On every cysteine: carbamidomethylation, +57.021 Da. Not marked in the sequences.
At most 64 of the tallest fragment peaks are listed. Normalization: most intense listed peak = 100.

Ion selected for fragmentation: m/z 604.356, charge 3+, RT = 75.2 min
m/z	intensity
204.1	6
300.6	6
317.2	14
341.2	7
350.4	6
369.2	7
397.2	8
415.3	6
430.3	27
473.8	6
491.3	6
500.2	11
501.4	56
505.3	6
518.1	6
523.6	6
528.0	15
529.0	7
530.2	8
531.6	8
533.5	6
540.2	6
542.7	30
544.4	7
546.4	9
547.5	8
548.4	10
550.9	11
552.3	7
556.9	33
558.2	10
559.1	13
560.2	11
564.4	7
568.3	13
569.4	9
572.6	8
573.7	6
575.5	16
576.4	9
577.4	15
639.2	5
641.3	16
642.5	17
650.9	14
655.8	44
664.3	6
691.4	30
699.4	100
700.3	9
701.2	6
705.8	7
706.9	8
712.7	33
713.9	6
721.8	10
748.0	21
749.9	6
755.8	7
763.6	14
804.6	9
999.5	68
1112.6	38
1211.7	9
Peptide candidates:
  [Formyl]-GSIEILKDDIVVAILGK, probability 80%
Neutral mass: 1810.046 Da
Assigned peaks:
y7 699.4
b9 999.5
y5 501.4
b12^2 655.8
b10 1112.6
b10^2 556.9
b13^2 691.4
y4 430.3
b14^2 748.0
y12^2 642.5
b6 641.3
y3 317.2
y14^2 763.6
b9^2 or a5 500.2
b15^2 804.6
y7 isotope 700.3
b11 1211.7
b4-H2O 397.2
b4 415.3
y6^2 300.6
y7^2 350.4
y2 204.1
b9-H2O^2 491.3

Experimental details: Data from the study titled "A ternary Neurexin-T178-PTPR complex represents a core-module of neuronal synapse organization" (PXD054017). Organisms in this study: Mus musculus and Rattus norvegicus. The proteins were cleaved with trypsin. Fragmentation by CID. MS2 resolution: low (0.5 m/z tolerance).